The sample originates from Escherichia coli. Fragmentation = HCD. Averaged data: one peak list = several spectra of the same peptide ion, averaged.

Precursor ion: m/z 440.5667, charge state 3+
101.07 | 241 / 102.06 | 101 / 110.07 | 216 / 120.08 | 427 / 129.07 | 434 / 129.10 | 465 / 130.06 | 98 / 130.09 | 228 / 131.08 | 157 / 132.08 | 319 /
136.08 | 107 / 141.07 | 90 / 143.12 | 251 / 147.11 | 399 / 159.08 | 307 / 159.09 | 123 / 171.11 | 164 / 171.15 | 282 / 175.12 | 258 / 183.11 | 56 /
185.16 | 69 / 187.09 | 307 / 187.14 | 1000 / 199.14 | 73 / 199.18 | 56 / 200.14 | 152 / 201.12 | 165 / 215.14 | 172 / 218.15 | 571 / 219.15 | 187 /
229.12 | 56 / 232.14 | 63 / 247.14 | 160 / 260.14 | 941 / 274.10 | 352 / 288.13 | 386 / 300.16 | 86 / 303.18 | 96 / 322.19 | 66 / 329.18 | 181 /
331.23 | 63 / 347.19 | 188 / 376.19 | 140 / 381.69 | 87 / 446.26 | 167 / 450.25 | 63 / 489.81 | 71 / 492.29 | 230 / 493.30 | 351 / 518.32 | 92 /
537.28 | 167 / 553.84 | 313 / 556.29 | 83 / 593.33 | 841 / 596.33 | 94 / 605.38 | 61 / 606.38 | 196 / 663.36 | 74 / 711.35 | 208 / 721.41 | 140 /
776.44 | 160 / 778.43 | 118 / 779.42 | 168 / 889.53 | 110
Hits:
  KSWPGVQSFAGR | firm
Modified residues: none | Chemical formula: C60H90N18O16 | Cleavages seen: 6 of 11 | Stretches of unproven order: K1-G5, V6-Q7
Matched peaks: 260.14 = y5-H2O++ | 120.08 = imm(F) | 175.12 = y1 | 101.07 = imm(Q) | 537.28 = y5 | 159.09 = imm(W) | 303.18 = y3 | 556.29 = b5 | 450.25 = y4 | 232.14 = y2